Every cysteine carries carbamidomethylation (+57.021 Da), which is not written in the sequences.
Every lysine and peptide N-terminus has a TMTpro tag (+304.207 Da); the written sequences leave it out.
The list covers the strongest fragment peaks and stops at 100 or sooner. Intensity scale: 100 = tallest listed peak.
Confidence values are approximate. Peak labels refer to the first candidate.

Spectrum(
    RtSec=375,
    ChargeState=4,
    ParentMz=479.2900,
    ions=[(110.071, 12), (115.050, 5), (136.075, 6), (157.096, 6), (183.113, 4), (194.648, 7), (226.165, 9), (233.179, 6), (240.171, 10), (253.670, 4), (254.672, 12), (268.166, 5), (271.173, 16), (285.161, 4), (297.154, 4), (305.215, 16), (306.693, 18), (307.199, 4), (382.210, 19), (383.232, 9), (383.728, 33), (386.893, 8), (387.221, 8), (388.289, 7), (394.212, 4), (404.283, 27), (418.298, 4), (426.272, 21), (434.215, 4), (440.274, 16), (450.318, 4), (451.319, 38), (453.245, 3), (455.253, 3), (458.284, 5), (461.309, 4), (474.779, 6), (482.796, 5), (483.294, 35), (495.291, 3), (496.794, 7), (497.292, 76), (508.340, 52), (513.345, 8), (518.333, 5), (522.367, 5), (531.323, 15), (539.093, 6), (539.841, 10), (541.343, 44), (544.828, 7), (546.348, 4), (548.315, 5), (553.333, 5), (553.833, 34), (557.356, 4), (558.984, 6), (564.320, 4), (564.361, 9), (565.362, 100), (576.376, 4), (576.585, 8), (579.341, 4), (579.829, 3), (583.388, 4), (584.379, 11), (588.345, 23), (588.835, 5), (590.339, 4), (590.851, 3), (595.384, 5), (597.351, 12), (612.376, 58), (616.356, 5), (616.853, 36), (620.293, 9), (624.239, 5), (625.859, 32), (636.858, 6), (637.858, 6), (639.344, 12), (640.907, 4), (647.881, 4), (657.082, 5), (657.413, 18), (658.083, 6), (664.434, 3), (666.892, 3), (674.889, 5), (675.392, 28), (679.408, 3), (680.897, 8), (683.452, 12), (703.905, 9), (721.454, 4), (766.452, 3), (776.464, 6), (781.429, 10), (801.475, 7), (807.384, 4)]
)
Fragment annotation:
ion	m/z
y1 +K	451.319
y1²⁺	226.165
y2 +G	508.340
y2²⁺	254.672
y3 +G	565.362
y4 +V	664.434
y5 +G	721.454
b1 +V	404.283
b2 +H	541.343
b2²⁺	271.173
b3 +A	612.376
b3²⁺	306.693
b5 +PG	766.452
b5²⁺	383.728
b6²⁺ +L	440.274
b7²⁺ +N	497.292
b8²⁺ +L	553.833
b9²⁺ +S	597.351
b10²⁺ +G	625.859
b11²⁺ +V	675.392
b12²⁺ +G	703.905
b8-H2O²⁺	544.828
b9-H2O²⁺	588.345
b9-NH3²⁺	588.835
b10-H2O²⁺	616.853
b11-NH3²⁺	666.892
a2	513.345
a3	584.379
parent-H2O⁴⁺	474.779
GG internal	115.050
GV internal	157.096
PGL internal	268.166
PGLN internal	382.210
PGLNL internal	495.291
imm(H)	110.071
intact tag	305.215
Leading candidate: VHAPGLNLSGVGGK
Probability correct: 0.99
Modifications: only the fixed ones; Molecular formula: C73[13C]14H146N20[15N]4O23; Theoretical neutral mass: 1913.1344 Da; Precursor mass error: -1.8 ppm; Bonds covered: 12 of 13; Neutral mass: 1913.131 Da

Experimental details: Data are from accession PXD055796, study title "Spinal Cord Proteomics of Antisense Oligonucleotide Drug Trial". Sample from Homo sapiens. Sample details: run type: fraction series; material: spinal cord tissue; extract: high-pH reversed-phase peptide fraction; fraction: 24. Proteins were subjected to digestion with trypsin. Data were collected with HCD fragmentation on Orbitrap Astral.